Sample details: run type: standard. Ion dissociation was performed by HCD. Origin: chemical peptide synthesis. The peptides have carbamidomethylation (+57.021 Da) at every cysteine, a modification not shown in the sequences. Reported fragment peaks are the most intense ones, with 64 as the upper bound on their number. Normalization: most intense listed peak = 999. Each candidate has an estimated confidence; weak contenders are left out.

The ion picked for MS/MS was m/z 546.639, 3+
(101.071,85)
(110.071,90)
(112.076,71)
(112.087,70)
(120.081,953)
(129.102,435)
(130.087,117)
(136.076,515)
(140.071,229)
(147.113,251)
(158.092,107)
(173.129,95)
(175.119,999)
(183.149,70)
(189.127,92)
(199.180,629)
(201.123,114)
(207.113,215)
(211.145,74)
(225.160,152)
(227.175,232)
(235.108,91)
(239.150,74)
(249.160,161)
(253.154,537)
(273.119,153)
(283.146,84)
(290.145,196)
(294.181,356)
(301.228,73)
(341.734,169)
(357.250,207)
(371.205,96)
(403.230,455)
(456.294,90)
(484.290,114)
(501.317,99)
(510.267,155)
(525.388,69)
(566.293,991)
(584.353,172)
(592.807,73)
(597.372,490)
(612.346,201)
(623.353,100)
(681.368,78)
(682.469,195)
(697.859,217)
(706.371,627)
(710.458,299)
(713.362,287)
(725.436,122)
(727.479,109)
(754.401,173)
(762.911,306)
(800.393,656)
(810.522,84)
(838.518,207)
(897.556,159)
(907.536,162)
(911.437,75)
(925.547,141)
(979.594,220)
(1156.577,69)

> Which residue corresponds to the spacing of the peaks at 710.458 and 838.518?
A gap of 128.060 fits glutamine (Q), residue mass 128.059.

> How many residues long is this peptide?
13 amino acid residues.

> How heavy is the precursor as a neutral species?
With 1.00728 as the proton mass, (m/z − 1.00728) × 3 = 1636.895 Da.

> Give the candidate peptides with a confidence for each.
{"LLVRDIQSFYIDR": 0.99}

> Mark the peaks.
| m/z | ion |
|---|---|
| 101.071 | Imm-Q |
| 112.087 | Imm-R-NH3 |
| 120.081 | Imm-F |
| 136.076 | Imm-Y |
| 158.092 | y(1)-NH3 |
| 175.119 | y(1) |
| 199.180 | a(2) |
| 207.113 | internal SF-CO |
| 227.175 | b(2) |
| 235.108 | internal SF |
| 273.119 | y(2)-NH3 |
| 290.145 | y(2) |
| 371.205 | internal VRD |
| 403.230 | y(3) |
| 484.290 | internal LVRD |
| 566.293 | y(4) |
| 597.372 | b(5) |
| 697.859 | y(11)-NH3++ |
| 706.371 | y(11)++ |
| 710.458 | b(6) |
| 713.362 | y(5) |
| 754.401 | y(12)-NH3++ |
| 762.911 | y(12)++ |
| 800.393 | y(6) |
| 810.522 | a(7) |
| 838.518 | b(7) |
| 897.556 | a(8) |
| 907.536 | b(8)-H2O |
| 925.547 | b(8) |

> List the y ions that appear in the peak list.
y1, y2, y3, y4, y5, y6, y11 and y12.

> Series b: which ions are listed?
b2, b5, b6, b7 and b8.